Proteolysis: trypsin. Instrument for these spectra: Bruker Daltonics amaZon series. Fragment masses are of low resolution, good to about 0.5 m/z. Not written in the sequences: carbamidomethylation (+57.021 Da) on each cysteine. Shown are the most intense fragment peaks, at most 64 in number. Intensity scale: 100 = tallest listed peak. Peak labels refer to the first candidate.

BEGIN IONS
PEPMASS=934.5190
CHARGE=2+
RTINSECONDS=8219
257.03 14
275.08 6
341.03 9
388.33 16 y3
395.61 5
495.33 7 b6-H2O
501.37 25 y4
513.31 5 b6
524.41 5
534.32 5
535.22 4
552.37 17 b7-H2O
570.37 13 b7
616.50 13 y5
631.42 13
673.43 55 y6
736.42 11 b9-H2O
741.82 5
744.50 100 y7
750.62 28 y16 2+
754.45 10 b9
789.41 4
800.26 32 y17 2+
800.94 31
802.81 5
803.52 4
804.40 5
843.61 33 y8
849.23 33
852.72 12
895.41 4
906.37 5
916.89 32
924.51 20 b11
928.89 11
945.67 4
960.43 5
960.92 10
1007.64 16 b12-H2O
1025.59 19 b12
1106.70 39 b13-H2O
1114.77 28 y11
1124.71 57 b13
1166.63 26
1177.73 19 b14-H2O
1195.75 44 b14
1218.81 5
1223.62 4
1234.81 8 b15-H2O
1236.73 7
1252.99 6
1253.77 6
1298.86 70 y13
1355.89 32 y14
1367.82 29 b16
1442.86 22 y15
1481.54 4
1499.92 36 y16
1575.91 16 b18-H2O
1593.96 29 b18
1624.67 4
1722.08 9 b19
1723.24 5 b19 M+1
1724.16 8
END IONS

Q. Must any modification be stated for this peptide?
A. No.

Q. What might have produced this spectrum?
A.
* VAVVGSGPSGLTVAGDLIQK 99%

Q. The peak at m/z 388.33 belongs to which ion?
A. The peak at m/z 388.33 is the ion y3, which here means the last 3 residues (IQK), charge 1+.

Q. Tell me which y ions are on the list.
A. y3, y4, y5, y6, y7, y8, y11, y13, y14, y15, y16 and y17.